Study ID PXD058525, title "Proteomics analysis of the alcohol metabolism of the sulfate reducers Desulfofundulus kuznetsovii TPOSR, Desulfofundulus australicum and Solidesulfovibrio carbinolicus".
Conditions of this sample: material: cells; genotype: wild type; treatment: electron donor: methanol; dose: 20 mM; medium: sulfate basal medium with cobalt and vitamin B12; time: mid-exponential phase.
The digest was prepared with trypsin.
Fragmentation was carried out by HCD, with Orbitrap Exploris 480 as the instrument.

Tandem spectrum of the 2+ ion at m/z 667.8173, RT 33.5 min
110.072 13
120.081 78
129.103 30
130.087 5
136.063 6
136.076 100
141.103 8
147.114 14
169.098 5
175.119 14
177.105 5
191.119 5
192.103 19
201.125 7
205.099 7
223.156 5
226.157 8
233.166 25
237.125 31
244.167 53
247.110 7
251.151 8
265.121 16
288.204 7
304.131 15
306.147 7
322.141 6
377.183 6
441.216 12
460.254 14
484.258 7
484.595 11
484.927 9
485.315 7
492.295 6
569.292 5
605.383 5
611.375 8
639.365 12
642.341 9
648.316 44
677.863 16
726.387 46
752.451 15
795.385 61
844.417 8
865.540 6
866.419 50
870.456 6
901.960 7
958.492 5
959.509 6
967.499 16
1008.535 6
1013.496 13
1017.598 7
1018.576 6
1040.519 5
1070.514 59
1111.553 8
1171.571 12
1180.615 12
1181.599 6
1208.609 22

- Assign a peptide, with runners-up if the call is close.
  YTGFAFGMGVER 99%

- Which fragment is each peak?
  m/z 120.08: imm F
m/z 136.08: imm Y
m/z 175.12: y1
m/z 177.11: internal-GF-28
m/z 205.10: internal-GF
m/z 237.13: a2
m/z 247.11: b2-18
m/z 265.12: b2
m/z 304.13: b3-18
m/z 306.15: internal-TGF
m/z 322.14: b3
m/z 377.18: internal-TGFA
m/z 460.25: y4
m/z 648.32: y6
m/z 795.39: y7
m/z 866.42: y8
m/z 1013.50: y9
m/z 1070.51: y10
m/z 1171.57: y11

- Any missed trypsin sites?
  No missed sites.

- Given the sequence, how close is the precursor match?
  The error is +5.6 ppm, given a calculated m/z of 667.8135.

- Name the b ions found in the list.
  b2 and b3.